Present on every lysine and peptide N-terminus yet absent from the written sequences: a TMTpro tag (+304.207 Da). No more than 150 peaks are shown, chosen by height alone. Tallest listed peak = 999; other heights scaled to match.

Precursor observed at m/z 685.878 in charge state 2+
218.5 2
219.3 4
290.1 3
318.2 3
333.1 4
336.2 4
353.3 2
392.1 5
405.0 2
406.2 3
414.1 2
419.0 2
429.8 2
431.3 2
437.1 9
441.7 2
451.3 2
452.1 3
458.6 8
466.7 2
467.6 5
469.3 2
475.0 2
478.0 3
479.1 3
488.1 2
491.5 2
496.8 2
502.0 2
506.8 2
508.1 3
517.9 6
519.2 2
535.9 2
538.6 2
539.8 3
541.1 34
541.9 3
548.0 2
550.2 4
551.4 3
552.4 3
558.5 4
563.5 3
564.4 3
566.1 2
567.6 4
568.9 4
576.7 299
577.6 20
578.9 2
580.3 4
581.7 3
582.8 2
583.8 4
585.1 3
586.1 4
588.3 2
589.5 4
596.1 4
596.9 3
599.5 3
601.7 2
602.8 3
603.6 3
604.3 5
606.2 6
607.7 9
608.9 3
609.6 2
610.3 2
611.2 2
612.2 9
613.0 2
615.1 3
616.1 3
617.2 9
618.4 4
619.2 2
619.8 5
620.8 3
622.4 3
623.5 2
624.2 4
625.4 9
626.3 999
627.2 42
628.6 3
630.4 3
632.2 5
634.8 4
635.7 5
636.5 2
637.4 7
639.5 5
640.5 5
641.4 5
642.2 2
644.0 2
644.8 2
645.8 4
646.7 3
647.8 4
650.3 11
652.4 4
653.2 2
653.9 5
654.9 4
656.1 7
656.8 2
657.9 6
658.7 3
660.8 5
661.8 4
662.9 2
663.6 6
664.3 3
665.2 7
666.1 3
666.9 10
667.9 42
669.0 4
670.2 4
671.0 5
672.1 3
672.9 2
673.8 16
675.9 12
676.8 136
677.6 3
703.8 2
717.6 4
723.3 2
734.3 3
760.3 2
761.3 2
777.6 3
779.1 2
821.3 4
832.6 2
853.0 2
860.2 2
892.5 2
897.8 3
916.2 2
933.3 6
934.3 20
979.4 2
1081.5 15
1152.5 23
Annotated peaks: b9 = 1152.5, b9++ = 576.7, precursor-H2O++ = 676.8
Call: SSGPTSLFAVT
Confidence in the match: 0.90
Monoisotopic mass: 1369.7414 Da
Intensity explained: 21%
Cleavages seen: 1 of 10
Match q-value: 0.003
Neutral mass: 1369.741 Da
Specificity: one end was not made by the enzyme

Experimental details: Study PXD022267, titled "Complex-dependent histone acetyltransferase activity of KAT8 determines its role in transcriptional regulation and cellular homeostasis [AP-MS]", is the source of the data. Sample origin: Homo sapiens. Recorded for this sample: strain: THP-1; material: cells, anti-FLAG immunoprecipitate; treatment: anti-FLAG pull-down; mixed bait: parental, FLAG-KANSL2, FLAG-KANSL3, FLAG-KAT8. Digestion protease: trypsin. MS/MS on Orbitrap Fusion Lumos, fragmentation by CID. Expect fragment mass errors of up to 0.5 m/z.